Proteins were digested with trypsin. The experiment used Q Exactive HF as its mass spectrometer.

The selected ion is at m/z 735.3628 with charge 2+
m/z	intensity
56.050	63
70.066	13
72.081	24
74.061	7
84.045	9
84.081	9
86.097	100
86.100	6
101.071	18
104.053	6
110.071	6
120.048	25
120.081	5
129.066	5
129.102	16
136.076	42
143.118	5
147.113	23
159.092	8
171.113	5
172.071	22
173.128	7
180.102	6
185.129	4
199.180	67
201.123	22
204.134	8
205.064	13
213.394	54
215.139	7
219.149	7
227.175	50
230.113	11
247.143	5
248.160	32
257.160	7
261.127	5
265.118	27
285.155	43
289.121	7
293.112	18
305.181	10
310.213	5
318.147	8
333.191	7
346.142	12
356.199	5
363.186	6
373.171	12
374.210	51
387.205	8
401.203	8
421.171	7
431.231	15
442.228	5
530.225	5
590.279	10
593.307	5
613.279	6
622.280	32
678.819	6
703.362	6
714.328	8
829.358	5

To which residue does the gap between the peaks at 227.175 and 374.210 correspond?
With a residue mass of 147.035, methionine (M) with oxidation matches the gap of 147.035.

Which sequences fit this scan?
LLM[Oxidation]GPIDTSYDTK [99%]

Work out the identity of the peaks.
mz,ion
147.11,y1
248.16,y2
363.19,y3
613.28,y5
714.33,y6
829.36,y7
622.28,y11^2
678.82,y12^2
227.18,b2
374.21,b3
431.23,b4
129.10,y1-H2O
590.28,y11-CH4SO^2
310.21,b3-CH4SO
356.20,b3-H2O
199.18,a2
703.36,precursor-CH4SO^2
205.06,internal M[Oxidation]G
261.13,internal LM[Oxidation]
318.15,internal LM[Oxidation]G
70.07,imm(P)
74.06,imm(T)
84.08,imm(K-NH3)
86.10,imm(L/I)
104.05,imm(M)
136.08,imm(Y)

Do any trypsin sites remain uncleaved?
No, none.

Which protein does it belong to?
VWFA domain-containing protein (CNAG_02585, J9VI43), residues 467 to 479.